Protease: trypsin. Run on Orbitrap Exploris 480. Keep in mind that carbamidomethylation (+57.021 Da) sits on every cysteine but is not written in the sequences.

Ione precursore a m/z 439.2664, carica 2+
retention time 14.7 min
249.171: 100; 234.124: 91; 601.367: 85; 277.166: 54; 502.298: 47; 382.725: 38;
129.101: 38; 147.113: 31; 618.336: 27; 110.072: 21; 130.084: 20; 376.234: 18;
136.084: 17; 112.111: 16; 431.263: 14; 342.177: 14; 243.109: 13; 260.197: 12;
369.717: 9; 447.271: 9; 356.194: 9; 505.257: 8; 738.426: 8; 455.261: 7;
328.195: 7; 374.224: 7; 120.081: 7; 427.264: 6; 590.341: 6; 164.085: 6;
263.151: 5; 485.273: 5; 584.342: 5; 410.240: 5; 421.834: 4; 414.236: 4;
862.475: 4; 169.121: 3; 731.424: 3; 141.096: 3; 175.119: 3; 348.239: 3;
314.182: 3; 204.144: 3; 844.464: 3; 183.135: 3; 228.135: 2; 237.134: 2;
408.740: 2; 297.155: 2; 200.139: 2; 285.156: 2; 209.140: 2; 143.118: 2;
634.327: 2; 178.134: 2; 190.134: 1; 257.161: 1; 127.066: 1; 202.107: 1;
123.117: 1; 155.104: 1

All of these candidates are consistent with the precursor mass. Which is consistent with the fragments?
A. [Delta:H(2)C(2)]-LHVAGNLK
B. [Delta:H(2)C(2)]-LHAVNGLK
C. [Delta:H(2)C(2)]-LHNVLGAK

A ([Delta:H(2)C(2)]-LHVAGNLK).

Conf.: probable
Matched peaks: imm(H) at 110.072; a1 at 112.111; y1-H2O at 129.101; y1-NH3 at 130.084; y1 at 147.113; internal-NL-CO at 200.139; internal-HV-CO at 209.140; internal-NL at 228.135; internal-HV at 237.134; internal-AGN at 243.109; a2 at 249.171; y2 at 260.197; b2 at 277.166; internal-GNL at 285.156; internal-VAGN at 342.177; a3 at 348.239; internal-AGNL at 356.194; y7^2+ at 369.717; b3 at 376.234; y4-NH3 at 414.236; y4 at 431.263; b4 at 447.271; y5-NH3 at 485.273; y5 at 502.298; y6-NH3 at 584.342; a6 at 590.341; y6 at 601.367; b6 at 618.336; b7 at 731.424; y7 at 738.426